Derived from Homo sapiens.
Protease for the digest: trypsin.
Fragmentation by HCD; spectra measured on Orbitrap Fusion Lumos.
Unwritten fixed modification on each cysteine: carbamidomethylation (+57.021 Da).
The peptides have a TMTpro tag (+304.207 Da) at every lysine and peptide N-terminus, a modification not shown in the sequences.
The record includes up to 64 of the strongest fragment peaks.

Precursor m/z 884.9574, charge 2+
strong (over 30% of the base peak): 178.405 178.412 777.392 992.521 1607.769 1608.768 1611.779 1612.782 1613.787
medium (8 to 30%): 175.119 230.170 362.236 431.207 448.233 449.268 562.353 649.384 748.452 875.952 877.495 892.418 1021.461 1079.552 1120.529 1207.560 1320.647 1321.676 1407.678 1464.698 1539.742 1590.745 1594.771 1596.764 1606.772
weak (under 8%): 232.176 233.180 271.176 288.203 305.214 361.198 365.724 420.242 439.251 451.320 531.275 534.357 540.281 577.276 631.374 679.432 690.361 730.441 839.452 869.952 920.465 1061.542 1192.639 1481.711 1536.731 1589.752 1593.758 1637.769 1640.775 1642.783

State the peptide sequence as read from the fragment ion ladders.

A neutral mass of 1767.900 Da follows from the precursor at m/z 884.9574 with charge 2+.

y series, C-terminal residue first, counted from water plus a proton (19.018):
y1 175.119: +156.101 = R
y2 288.203: +113.084 = L/I
y3 448.233: +160.030 = C(+57.02)
y4 577.276: +129.043 = E
y5 690.361: +113.085 = L/I
y6 777.392: +87.031 = S
y7 892.418: +115.026 = D
y8 1021.461: +129.043 = E
y9 1120.529: +99.068 = V
y10 1207.560: +87.031 = S
y11 1320.647: +113.087 = L/I
y12 1407.678: +87.031 = S
From the end of the y ladder to the whole peptide (MH+): 361.23 = G with the terminal +304.21

b-ion ladder, read starting at the N-terminus, from a single proton (1.007):
b1 362.236: +361.229 = G with the terminal +304.21
b2 449.268: +87.032 = S
b3 562.353: +113.085 = L/I
b4 649.384: +87.031 = S
b5 748.452: +99.068 = V
b6 877.495: +129.043 = E
b7 992.521: +115.026 = D
b8 1079.552: +87.031 = S
b9 1192.639: +113.087 = L/I
b10 1321.676: +129.037 = E
b11 1481.711: +160.035 = C(+57.02)
Gap between the last b ion and the whole peptide (MH+, less water): 269.19 = possibly L/I + R (order not shown)

GSLSVEDSLECLR, calculated mass 1767.900 Da, is the peptide that was matched. Caveat: nothing in these steps tells L from I.

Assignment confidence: 99%
Fragment annotation: 175.119 (y1), 288.203 (y2), 448.233 (y3), 577.276 (y4), 690.361 (y5), 777.392 (y6), 892.418 (y7), 1021.461 (y8), 1120.529 (y9), 1207.560 (y10), 1320.647 (y11), 1407.678 (y12), 362.236 (b1), 449.268 (b2), 562.353 (b3), 649.384 (b4), 748.452 (b5), 877.495 (b6), 992.521 (b7), 1079.552 (b8), 1192.639 (b9), 1321.676 (b10), 1481.711 (b11), 271.176 (y2-NH3), 431.207 (y3-NH3), 631.374 (b4-H2O), 730.441 (b5-H2O), 1061.542 (b8-H2O), 534.357 (a3), 875.952 (p-H2O++), 305.214 (whole tag)